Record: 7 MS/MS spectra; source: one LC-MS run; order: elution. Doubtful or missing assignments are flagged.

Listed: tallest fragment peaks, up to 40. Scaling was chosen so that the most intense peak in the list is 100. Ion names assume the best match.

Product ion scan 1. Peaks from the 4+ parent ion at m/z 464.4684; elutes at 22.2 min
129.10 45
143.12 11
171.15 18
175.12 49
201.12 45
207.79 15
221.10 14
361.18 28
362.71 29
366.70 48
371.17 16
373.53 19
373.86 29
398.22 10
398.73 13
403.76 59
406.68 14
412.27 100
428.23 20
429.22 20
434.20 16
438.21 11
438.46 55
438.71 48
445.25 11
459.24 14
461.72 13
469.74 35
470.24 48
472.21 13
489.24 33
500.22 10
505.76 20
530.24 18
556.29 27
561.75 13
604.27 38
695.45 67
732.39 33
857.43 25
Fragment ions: no ion series assigned
Best candidate: no reliable match

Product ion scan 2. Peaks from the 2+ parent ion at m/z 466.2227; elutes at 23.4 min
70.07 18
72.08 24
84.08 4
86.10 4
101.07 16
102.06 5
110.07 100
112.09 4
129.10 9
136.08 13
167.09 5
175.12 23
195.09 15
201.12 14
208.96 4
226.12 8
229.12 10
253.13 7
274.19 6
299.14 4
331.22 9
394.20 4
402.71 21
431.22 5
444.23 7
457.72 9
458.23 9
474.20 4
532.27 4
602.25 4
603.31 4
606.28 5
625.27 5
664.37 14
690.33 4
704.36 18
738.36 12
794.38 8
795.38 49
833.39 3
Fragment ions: no ion series assigned
Best candidate: unassigned

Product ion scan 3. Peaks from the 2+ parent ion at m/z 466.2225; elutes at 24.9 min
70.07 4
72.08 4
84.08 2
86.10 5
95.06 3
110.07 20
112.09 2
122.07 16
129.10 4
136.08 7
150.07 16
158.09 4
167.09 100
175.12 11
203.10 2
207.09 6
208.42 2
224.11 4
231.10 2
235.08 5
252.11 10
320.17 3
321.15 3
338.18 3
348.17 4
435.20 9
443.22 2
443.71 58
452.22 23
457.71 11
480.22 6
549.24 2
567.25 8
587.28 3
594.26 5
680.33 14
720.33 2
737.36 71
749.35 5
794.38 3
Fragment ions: no ion series assigned
Best candidate: none found

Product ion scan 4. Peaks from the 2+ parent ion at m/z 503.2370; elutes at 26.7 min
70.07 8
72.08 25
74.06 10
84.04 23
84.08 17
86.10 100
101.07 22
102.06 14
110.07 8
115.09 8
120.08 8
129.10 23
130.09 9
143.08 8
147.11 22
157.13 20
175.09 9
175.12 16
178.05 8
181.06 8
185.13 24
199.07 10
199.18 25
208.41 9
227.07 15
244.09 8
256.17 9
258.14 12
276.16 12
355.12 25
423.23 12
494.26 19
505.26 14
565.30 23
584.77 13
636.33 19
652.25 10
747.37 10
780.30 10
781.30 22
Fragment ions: no ion series assigned
Best candidate: no confident match

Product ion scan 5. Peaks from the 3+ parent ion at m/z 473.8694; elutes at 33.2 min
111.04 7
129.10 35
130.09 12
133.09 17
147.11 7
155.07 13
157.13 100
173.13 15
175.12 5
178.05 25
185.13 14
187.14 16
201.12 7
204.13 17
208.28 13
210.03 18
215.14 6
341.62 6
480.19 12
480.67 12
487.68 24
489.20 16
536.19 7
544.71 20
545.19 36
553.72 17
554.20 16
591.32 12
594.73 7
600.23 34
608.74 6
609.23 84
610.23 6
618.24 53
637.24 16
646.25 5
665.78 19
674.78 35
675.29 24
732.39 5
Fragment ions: no ion series assigned
Best candidate: no peptide assigned

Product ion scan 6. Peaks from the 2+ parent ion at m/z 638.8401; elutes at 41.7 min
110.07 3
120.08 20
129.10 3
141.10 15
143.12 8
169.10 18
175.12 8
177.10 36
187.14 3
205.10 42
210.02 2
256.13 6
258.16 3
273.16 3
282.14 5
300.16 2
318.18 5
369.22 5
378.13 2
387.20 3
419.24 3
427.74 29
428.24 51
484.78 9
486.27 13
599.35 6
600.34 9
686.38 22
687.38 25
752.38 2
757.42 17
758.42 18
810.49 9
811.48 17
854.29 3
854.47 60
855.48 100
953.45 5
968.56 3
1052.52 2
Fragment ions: no ion series assigned
Best candidate: no confident match

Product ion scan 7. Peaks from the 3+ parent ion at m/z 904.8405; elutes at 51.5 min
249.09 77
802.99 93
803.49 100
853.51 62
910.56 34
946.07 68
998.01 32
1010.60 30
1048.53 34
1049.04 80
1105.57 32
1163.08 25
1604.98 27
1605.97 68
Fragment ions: no ion series assigned
Best candidate: no reliable match

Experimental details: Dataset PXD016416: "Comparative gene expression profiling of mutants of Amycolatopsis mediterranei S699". Material from Amycolatopsis mediterranei S699 was analysed. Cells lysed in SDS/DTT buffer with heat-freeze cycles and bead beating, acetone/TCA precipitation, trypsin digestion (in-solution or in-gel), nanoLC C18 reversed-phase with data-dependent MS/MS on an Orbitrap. Sample details: material: cells. Proteins were digested with trypsin. Spectra from Q Exactive.